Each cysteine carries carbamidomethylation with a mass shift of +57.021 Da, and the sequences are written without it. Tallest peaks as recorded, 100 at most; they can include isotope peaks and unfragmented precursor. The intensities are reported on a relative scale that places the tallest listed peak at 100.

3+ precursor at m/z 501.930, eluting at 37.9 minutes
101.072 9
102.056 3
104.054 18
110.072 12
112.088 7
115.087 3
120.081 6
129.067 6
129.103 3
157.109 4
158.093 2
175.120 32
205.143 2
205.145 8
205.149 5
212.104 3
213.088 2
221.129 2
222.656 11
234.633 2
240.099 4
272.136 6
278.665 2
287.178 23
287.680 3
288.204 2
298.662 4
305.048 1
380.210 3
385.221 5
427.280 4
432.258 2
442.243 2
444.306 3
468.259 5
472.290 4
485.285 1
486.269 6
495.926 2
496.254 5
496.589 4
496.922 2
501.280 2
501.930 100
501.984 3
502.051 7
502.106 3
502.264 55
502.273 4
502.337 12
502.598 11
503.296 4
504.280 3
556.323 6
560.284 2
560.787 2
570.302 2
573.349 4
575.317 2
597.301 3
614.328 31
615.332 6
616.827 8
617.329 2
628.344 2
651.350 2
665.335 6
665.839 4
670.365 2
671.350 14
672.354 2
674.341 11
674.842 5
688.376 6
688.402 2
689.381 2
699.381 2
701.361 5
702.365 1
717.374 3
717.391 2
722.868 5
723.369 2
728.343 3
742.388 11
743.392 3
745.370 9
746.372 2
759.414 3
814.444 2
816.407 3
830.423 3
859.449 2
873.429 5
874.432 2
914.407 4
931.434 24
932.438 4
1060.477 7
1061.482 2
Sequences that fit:
  RDLTQMADELRR (prob. 0.99)
Modified residues: none; Chemical formula: C60H106N22O21S; Monoisotopic mass: 1502.7624 Da; Intensity explained: 69%; Backbone bonds with an ion: 10 of 11; Protein: N-alpha-acetyltransferase 10 (NAA10, P41227); Residues: 149-160; Species: Homo sapiens; Order not fixed by the main ion series: L10-R11
Identified fragments: 501.930 parent³⁺, 175.120 y1, 614.328 b5, 931.434 b8, 287.178 y4²⁺, 104.054 immonium M, 671.350 y5-NH3, 742.388 y6-NH3, 674.341 y11²⁺, 222.656 y3²⁺, 745.370 b6, 101.072 immonium Q, 616.827 y10²⁺, 112.088 immonium R-NH3, 1060.477 b9, 486.269 b4, 615.332 b5 M+1, 665.335 b11²⁺, 556.323 y4-NH3, 688.376 y5, 272.136 b2, 873.429 y7-NH3, 674.842 y11²⁺ M+1, 468.259 b4-H2O, 496.254 parent-NH3³⁺, 385.221 b3, 665.839 b11²⁺ M+1, 496.589 parent-NH3³⁺ M+1, 932.438 b8 M+1, 573.349 y4, 427.280 y3-NH3, 157.109 y1-H2O, 298.662 b5-H2O²⁺, 914.407 b8-NH3, 743.392 y6-NH3 M+1, 444.306 y3, 759.414 y6, 597.301 b5-NH3, 287.680 y4²⁺ M+1, 102.056 immonium E, 717.374 a6, 380.210 y6²⁺, 816.407 b7, 728.343 b6-NH3, 1061.482 b9 M+1, 672.354 y5-NH3 M+1, 746.372 b6 M+1, 560.284 y9²⁺, 234.633 b4-H2O²⁺, 495.926 parent-H2O³⁺, 670.365 y5-H2O, 874.432 y7-NH3 M+1, 560.787 y9²⁺ M+1, 689.381 y5 M+1, 496.922 parent-NH3³⁺ M+2, 158.093 y1-NH3, 617.329 y10²⁺ M+1, 278.665 y4-NH3²⁺

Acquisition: Source organism: Homo sapiens. Sample details: strain: U2OS; material: cells; method: Q Exactive HF; fraction: F2. The proteins had been digested by trypsin. Method used for fragmentation: HCD.